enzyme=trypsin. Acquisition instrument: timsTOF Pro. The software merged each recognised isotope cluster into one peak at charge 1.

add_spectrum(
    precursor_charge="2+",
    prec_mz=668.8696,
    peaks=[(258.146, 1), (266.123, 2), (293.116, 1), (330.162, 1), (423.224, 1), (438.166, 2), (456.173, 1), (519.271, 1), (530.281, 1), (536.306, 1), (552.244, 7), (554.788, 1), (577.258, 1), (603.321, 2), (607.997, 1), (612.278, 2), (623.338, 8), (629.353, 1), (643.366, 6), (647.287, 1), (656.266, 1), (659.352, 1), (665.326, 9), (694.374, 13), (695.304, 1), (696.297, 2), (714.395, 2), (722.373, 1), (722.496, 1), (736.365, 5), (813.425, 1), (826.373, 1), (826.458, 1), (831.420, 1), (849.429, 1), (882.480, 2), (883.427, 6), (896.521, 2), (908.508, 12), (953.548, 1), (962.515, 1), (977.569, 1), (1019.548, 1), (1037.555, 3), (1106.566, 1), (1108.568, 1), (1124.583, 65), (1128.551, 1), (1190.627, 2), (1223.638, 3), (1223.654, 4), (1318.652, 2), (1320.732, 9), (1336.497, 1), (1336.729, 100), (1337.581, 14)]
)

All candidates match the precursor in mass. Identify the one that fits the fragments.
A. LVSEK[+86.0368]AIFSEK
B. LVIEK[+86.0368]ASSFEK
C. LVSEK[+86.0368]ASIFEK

Answer: C, LVSEK[+86.0368]ASIFEK. Matches among the b and y ions: 10 for A, 4 for B and 12 for C.

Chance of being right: 0.90
Assigned peaks:
  423.224 y3+
  536.306 y4+
  623.338 y5+
  694.374 y6+
  908.508 y7+
  1037.555 y8+
  519.271 y8++
  1124.583 y9+
  1223.654 y10+
  643.366 b5+
  714.395 b6+
  1190.627 b10+
  258.146 y2-H2O+
  1019.548 y8-H2O+
  1106.566 y9-H2O+
  603.321 y10-H2O++
  1336.729 parent+
  530.281 int(VSEK[+86.0368])